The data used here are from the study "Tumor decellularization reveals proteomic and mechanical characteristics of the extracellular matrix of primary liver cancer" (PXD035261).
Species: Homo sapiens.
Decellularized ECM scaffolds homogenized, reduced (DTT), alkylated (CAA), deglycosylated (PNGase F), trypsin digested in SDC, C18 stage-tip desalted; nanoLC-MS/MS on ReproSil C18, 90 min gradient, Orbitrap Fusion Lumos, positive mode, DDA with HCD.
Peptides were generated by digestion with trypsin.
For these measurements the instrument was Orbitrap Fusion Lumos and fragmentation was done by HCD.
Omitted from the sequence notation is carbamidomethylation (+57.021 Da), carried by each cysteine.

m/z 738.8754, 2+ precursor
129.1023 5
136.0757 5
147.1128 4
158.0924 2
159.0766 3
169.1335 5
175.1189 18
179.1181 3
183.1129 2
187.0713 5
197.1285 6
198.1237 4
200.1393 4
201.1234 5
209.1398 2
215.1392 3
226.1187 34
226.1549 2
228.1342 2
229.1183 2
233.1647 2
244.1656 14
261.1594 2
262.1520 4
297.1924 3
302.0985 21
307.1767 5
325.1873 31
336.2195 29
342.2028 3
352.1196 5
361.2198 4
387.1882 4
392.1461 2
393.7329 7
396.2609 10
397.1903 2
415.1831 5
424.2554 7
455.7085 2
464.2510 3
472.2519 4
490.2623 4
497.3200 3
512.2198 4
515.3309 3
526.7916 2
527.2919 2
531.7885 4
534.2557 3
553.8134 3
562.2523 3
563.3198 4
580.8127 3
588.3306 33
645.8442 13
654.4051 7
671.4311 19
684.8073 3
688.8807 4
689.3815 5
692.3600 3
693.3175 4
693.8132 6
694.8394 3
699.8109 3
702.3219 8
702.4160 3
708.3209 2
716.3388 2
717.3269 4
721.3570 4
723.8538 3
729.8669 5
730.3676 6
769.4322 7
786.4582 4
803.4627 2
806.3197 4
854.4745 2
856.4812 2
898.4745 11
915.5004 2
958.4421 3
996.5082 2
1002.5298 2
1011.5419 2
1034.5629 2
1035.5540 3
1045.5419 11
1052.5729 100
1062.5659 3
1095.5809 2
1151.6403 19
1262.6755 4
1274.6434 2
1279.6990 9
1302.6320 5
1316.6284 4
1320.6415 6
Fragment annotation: 588.3306: y10++, 336.2195: y6++, 302.0985: b3+, 671.4311: y6+, 175.1189: y1+, 645.8442: y11++, 898.4745: y8-NH3+, 1045.5419: y9-NH3+, 769.4322: y7-NH3+, 393.7329: y7++, 654.4051: y6-NH3+, 730.3676: prec-NH3++, 415.1831: b4+, 729.8669: prec-H2O++, 1302.6320: b12+, 187.0713: b2+, 387.1882: a4+, 531.7885: y9++, 806.3197: b7+, 786.4582: y7+, 534.2557: a5+, 562.2523: b5+, 1062.5659: y9+, 159.0766: a2+, 915.5004: y8+, 1274.6434: a12+, 392.1461: FED internal, 228.1342: GGI internal, 158.0924: y1-NH3+
Interpretation: GEDLFEDGGIIRR
Conf.: very strong, 99%
Chemical formula: C63H101N19O22
Mass error: -0.4 ppm
Bond coverage: 7 of 12
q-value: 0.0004
From protein: Peptidyl-prolyl cis-trans isomerase FKBP5 (FKBP5, Q13451)
Taxon: Homo sapiens
Stretches of unproven order: G1-E2, G8-R12